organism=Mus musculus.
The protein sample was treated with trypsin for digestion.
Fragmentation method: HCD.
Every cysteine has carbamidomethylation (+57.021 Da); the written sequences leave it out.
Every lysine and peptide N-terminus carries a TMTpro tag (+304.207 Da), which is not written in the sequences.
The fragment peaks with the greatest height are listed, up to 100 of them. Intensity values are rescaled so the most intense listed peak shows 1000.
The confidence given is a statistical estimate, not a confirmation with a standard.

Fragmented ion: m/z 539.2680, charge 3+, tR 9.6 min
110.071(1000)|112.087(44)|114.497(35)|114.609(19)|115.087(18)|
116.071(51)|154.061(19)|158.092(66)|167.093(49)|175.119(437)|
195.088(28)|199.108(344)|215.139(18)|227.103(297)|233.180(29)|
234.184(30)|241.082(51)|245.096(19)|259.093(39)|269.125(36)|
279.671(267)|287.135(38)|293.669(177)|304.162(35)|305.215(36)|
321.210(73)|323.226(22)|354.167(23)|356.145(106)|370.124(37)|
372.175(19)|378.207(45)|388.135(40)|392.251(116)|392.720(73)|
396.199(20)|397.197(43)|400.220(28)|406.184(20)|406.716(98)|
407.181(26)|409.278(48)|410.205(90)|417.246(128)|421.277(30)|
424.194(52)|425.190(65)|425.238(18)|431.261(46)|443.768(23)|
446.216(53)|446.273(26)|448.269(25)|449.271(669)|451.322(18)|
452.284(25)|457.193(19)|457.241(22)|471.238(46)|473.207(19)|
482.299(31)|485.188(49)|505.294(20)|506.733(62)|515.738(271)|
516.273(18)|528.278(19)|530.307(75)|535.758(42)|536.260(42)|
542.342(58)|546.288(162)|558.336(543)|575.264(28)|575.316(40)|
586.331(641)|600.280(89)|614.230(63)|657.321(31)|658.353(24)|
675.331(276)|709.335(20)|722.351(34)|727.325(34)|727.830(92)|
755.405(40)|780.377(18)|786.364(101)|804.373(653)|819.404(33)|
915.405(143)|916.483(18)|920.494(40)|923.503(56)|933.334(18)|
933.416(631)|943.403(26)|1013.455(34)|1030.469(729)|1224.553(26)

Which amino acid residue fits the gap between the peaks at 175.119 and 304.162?
Peak-to-peak difference 129.043; matches glutamate (E), residue mass 129.043.

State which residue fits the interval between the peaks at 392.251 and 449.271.
Gap: 57.020 | Match: glycine (G) | Residue mass: 57.021

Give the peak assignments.
175.12 is y1 +R; 304.16 is y2 +E; 417.25 is y3 +L; 546.29 is y4 +E; 675.33 is y5 +E; 804.37 is y6 +E; 933.42 is y7 +E; 1030.47 is y8 +P; 515.74 is y8²⁺; 1224.55 is y10 +GH; 392.25 is b1 +S; 449.27 is b2 +G; 586.33 is b3 +H; 293.67 is b3²⁺; 406.72 is b5²⁺ +PE; 471.24 is b6²⁺ +E; 535.76 is b7²⁺ +E; 600.28 is b8²⁺ +E; 158.09 is y1-NH3; 287.14 is y2-NH3; 400.22 is y3-NH3; 528.28 is y4-H2O; 657.32 is y5-H2O; 786.36 is y6-H2O; 915.41 is y7-H2O; 506.73 is y8-H2O²⁺; 575.26 is y9-H2O²⁺; 431.26 is b2-H2O; 421.28 is a2; 558.34 is a3; 167.09 is internal GH-CO; 195.09 is internal GH; 199.11 is internal PE-CO; 227.10 is internal PE; 241.08 is internal EE-H2O; 259.09 is internal EE; 354.17 is internal EEL-H2O; 356.15 is internal PEE; 370.12 is internal EEE-H2O; 372.18 is internal EEL; 388.14 is internal EEE; 485.19 is internal PEEE; 614.23 is internal PEEEE; 110.07 is Imm-H; 112.09 is Imm-R-NH3; 305.22 is intact tag; 536.26 is b7²⁺ isotope

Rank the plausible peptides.
1) SGHPEEEELER	0.99

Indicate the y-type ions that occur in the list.
y1, y2, y3, y4, y5, y6, y7, y8 and y10.

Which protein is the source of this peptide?
Partitioning defective 3 homolog B (Pard3b, Q9CSB4), residues 897 to 907.

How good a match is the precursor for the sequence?
That is an error of +0.7 ppm, since the calculated m/z is 539.2676.

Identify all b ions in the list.
b1, b2, b3, b5, b6, b7 and b8.